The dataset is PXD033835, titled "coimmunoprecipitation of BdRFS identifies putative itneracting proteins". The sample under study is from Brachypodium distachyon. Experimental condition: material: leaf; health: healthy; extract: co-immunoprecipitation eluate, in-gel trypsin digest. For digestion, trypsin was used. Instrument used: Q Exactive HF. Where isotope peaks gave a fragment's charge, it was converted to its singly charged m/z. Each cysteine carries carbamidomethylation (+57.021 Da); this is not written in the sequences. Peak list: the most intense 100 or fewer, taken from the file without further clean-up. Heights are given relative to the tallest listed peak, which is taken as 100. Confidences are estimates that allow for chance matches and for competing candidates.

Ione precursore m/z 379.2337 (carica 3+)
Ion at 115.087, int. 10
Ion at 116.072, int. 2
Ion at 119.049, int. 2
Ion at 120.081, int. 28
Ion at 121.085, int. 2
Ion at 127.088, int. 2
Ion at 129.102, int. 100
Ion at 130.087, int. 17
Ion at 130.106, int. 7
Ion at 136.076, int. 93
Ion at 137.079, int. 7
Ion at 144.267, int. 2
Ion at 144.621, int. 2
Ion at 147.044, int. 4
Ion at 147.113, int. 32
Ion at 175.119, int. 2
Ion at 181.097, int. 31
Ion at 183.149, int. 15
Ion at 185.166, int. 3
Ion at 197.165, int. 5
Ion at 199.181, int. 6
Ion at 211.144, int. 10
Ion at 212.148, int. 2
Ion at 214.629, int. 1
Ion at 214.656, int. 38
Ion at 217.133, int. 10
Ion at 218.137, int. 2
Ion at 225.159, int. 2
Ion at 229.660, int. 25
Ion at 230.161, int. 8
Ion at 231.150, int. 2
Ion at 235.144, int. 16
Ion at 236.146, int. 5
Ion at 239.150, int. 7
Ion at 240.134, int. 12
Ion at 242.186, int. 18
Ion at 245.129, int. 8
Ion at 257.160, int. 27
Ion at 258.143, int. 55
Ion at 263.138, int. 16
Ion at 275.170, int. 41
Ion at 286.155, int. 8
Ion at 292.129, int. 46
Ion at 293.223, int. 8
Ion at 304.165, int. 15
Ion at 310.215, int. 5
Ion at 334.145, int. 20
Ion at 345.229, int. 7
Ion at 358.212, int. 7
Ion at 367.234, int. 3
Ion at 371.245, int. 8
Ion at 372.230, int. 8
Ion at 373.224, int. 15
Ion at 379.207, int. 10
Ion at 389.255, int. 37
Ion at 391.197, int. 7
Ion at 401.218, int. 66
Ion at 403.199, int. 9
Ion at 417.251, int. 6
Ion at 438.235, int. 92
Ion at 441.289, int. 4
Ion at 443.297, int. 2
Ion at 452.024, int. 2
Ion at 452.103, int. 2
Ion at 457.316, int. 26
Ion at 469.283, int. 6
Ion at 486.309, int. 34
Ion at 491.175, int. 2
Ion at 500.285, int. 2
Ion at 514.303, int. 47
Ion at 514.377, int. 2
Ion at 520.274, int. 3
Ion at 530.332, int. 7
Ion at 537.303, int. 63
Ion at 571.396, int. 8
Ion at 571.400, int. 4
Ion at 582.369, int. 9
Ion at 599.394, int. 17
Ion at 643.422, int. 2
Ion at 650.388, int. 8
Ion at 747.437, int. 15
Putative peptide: IKFPLVYQK (very high, 99%)
Calculated mass: 1134.6801 Da | Order not fixed by the main ion series: I1-K2
Matched peaks: 120.081 -> immonium F, 121.085 -> immonium F 13C, 129.102 -> y1-H2O, 130.087 -> y1-NH3, 130.106 -> y1-H2O 13C, 136.076 -> immonium Y, 137.079 -> immonium Y 13C, 147.113 -> y1, 183.149 -> internal-PL-CO, 211.144 -> internal-PL, 212.148 -> internal-PL 13C, 217.133 -> internal-FP-CO, 218.137 -> internal-FP-CO 13C, 225.159 -> b2-NH3, 235.144 -> b4-NH3^2+, 242.186 -> b2, 245.129 -> internal-FP, 257.160 -> y2-H2O, 258.143 -> y2-NH3, 263.138 -> internal-VY, 275.170 -> y2, 292.129 -> internal-YQ, 310.215 -> internal-PLV, 358.212 -> internal-FPL, 371.245 -> b3-H2O, 372.230 -> b3-NH3, 373.224 -> internal-KFP, 389.255 -> b3, 391.197 -> internal-VYQ, 438.235 -> y3, 469.283 -> b4-NH3, 486.309 -> b4, 520.274 -> y4-NH3, 537.303 -> y4, 571.396 -> a5, 582.369 -> b5-NH3, 599.394 -> b5, 650.388 -> y5, 747.437 -> y6